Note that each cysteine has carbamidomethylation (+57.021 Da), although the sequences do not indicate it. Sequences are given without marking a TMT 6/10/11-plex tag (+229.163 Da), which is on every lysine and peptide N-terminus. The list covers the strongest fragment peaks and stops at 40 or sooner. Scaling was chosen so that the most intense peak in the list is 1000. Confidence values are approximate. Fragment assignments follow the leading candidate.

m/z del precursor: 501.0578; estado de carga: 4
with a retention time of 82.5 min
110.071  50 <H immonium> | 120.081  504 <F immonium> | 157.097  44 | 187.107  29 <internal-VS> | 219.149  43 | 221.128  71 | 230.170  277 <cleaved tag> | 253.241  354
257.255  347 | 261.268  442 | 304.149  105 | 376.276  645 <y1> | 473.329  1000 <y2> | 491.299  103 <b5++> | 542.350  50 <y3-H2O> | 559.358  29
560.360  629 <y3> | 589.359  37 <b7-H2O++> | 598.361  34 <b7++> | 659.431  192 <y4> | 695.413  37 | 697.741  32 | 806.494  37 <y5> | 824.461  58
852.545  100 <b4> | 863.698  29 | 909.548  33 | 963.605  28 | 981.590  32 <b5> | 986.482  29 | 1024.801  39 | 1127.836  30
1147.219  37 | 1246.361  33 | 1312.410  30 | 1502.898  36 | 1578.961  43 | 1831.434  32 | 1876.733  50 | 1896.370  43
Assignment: AKGHEITFVSPK (99%)
Theoretical neutral mass: 2000.2027 Da; Explained intensity: 64%; Protein: DJ-1/PfpI domain-containing protein (MGAL_10B009790, A0A8B6DHR2); Order not shown by the fragments: A1-H4, I6-T7

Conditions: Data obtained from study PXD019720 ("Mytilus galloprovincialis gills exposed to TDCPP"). Organism: Mytilus galloprovincialis. Conditions of this sample: run type: fraction series; material: gills; mixed conditions: control, solvent control (acetone) and TDCPP 10 µg/L at 7 and 28 days; extract: high pH reversed-phase peptide fraction; fraction: fraction 7. Digestion was done with trypsin. Recorded on LTQ Orbitrap Elite.